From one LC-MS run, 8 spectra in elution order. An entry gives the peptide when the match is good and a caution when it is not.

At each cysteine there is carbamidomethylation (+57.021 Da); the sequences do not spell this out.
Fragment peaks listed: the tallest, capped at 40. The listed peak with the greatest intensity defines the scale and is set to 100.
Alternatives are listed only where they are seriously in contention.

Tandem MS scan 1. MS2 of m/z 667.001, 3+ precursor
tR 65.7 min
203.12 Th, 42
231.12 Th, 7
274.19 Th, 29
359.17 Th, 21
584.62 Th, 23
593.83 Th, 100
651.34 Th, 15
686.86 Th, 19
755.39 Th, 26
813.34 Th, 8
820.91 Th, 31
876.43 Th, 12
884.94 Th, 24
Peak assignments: 274.19 = y(2) +VR, 593.83 = y(9)++, 651.34 = y(10)++ +N[+0.9840], 686.86 = y(11)++ +A, 755.39 = y(12)++ +H, 820.91 = y(13)++ +M, 884.94 = y(14)++ +Q, 231.12 = b(2) +MV, 359.17 = b(3) +Q, 813.34 = b(7), 876.43 = y(14)-NH3++, 203.12 = a(2)
Potential peptides:
1. MVQMHAN[+0.9840]QREEIKEVR (high)
Intensity explained: 94% | Source protein: Elongation factor G 1 (fusA, Q88QN8) | Position in protein: 372-387

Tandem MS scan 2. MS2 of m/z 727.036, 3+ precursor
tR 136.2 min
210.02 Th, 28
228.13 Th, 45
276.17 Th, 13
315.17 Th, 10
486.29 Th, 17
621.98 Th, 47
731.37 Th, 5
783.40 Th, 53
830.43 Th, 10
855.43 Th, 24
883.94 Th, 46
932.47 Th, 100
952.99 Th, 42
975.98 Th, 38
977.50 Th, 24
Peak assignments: 783.40 = y(13)++, 855.43 = y(15)++ +GS, 883.94 = y(16)++ +G, 932.47 = y(17)++ +P, 621.98 = y(17)+++, 975.98 = y(18)++ +S, 228.13 = b(2) +IN, 315.17 = b(3) +S
Potential peptides:
1. INSPGGSPVQAGYVYDEIRR as its M+1 isotope (high)
Intensity explained: 72% | Source protein: Peptidase (PP_1908, Q88LM2) | Position in protein: 117-136

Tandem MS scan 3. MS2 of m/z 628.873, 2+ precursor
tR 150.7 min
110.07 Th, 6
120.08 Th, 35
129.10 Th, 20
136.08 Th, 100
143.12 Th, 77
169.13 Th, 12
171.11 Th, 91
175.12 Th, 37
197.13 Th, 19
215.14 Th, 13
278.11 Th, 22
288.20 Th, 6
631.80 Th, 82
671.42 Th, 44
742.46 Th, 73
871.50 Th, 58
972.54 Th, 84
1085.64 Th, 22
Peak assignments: 175.12 = y(1) +R, 288.20 = y(2) +L, 671.42 = y(6), 742.46 = y(7) +A, 871.50 = y(8) +E, 972.54 = y(9) +T, 1085.64 = y(10) +L, 171.11 = b(2) +AV, 143.12 = a(2), 197.13 = LT-H2O internal, 215.14 = LT internal
Potential peptides:
1. AVLTEAGNVLLR as its M+1 isotope (very high)
Intensity explained: 66% | Source protein: Transcriptional regulator, LysR family (PP_4539, Q88EC7) | Position in protein: 60-71

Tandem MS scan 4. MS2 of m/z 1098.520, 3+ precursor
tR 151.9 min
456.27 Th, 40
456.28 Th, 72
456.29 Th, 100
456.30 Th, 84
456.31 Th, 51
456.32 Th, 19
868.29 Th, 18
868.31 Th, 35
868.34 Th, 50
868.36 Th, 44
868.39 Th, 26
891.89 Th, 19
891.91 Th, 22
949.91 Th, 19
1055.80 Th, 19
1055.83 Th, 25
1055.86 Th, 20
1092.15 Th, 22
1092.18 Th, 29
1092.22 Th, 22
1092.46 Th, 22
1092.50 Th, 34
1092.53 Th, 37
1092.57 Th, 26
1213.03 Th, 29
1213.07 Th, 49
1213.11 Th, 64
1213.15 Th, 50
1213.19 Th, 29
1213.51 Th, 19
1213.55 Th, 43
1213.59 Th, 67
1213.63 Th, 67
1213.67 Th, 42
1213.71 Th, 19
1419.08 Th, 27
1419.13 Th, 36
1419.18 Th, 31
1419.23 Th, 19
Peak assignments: 456.29 = y(4), 1213.11 = y(21)++, 868.34 = b(9), 891.91 = b(17)++, 1419.13 = b(26)++, 1092.18 = prec-H2O+++, 1092.50 = prec-NH3+++
Potential peptides:
1. AGPHSTSDDPSKYRPADDWSHFPLGDPIAR as its M+1 isotope (low)

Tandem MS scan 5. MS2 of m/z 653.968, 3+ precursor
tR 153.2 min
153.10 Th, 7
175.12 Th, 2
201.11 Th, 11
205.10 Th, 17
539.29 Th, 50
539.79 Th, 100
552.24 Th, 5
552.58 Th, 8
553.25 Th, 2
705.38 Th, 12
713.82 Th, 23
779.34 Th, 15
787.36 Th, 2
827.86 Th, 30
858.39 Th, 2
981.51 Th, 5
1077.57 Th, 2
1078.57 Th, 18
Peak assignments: 175.12 = y(1) +R, 553.25 = y(4) +FAC, 787.36 = y(6) +AY, 858.39 = y(7) +A, 713.82 = y(13)++, 779.34 = y(14)++ +M, 827.86 = y(15)++ +P, 205.10 = b(2) +FG
Potential peptides:
1. FGVPMGYGGPHAAYFACR as its M+2 isotope (high)
Intensity explained: 30% | Source protein: Glycine dehydrogenase (decarboxylating) 2 (gcvP2, Q88CI9) | Position in protein: 273-290

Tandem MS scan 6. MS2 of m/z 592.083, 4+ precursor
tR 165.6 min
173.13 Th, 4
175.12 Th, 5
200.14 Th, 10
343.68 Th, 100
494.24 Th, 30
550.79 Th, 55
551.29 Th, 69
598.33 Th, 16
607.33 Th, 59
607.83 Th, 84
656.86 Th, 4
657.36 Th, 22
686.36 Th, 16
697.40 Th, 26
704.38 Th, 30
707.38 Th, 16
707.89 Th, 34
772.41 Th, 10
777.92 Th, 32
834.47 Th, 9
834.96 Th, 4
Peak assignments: 175.12 = y(1) +R, 704.38 = y(12)++, 777.92 = y(13)++ +F, 834.47 = y(14)++ +L, 598.33 = b(5), 697.40 = b(6) +V, 707.38 = y(6)-NH3
Potential peptides:
1. ARQELVLFSTLRPEHIDLAR as its M+1 isotope (high)
Intensity explained: 21% | Source protein: DNA helicase-related protein (PP_3691, Q88GN0) | Position in protein: 1802-1821

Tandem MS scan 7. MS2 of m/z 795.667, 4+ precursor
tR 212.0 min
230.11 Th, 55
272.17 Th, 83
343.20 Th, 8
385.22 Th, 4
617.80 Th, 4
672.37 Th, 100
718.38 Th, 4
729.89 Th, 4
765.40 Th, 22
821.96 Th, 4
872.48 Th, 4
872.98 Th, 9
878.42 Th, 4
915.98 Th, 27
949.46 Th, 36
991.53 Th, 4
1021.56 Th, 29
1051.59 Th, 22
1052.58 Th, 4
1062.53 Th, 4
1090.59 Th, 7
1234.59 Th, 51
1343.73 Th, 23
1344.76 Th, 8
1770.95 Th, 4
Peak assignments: 385.22 = y(3) +THK, 991.53 = y(8), 1090.59 = y(9) +V, 1343.73 = y(12) +PGV, 672.37 = y(12)++, 729.89 = y(13)++ +D, 765.40 = y(14)++ +A, 821.96 = y(15)++ +L, 872.48 = y(16)++ +T, 915.98 = y(17)++ +S, 878.42 = b(8), 949.46 = b(9) +A, 1062.53 = b(10) +L, 1234.59 = b(12) +GD, 617.80 = b(12)++, 230.11 = ATG internal, 343.20 = IATG internal, 872.98 = y(16)++ isotope
Potential peptides:
1. KIATGEYDALGDISTLADPGVVQHLIDTHK as its M+2 isotope (high)
Intensity explained: 71% | Source protein: Acetyl-coenzyme A synthetase 1 (acsA1, Q88EH6) | Position in protein: 617-646

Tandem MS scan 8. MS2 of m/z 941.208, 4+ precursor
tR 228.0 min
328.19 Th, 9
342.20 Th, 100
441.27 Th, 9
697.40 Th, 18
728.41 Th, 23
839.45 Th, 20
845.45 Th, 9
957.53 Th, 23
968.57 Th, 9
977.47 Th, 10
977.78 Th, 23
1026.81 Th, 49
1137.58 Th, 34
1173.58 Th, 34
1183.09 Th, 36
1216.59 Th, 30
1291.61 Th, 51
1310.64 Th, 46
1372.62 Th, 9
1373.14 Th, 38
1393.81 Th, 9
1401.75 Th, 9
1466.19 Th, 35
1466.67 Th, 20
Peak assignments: 968.57 = y(8), 1393.81 = y(12), 697.40 = y(12)++, 1372.62 = y(22)++, 977.47 = y(23)+++ +W, 342.20 = b(3) +IEV, 441.27 = b(4) +V, 1173.58 = y(19)-H2O++
Potential peptides:
1. IEVVELFWYGCPHCYHFEPTINPWAEKLPK as its M+2 isotope (very low)
2. IEVVELFWYGCPHCYHFEPTIN[+0.9840]PWAEKLPK as its M+1 isotope (very low)
Either deamidation, or the instrument picked a heavier isotope.

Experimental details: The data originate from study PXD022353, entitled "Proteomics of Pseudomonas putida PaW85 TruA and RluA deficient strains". The sample was obtained from Pseudomonas putida KT2440. Sample details: strain: PaW85 (KT2440 isogenic); material: whole cells; genotype: rluA deletion; medium: M9 glucose + casamino acids; time: mid-log phase. Enzyme used for proteolysis: trypsin. Instrument used: LTQ Orbitrap XL.